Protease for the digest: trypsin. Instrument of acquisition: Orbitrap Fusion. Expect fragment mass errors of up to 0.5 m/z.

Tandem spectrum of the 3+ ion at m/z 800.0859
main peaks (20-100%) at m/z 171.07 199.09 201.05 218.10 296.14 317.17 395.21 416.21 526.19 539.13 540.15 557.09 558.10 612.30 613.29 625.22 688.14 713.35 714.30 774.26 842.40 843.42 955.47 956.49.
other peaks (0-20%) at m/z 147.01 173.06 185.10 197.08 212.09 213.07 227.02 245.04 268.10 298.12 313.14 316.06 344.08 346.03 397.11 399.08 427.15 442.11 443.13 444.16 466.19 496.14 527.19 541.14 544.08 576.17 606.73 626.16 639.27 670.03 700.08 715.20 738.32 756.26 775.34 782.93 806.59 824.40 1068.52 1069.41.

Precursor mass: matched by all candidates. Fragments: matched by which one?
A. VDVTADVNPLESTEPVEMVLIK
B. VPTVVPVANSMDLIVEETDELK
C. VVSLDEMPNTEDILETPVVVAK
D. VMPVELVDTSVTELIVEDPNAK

Final answer: C, VVSLDEMPNTEDILETPVVVAK.

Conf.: confident
Ions assigned: y1 (147.01) | y2 (218.10) | y3 (317.17) | y4 (416.21) | y6 (612.30) | y7 (713.35) | y8 (842.40) | y9 (955.47) | y10 (1068.52) | b2 (199.09) | b4 (399.08) | b7 (774.26) | y2-NH3 (201.05) | y8-H2O (824.40) | b3-H2O (268.10) | b6-H2O (625.22) | b7-H2O (756.26) | a2 (171.07) | y6 isotope (613.29) | b6-H2O isotope (626.16) | y7 isotope (714.30) | b7 isotope (775.34)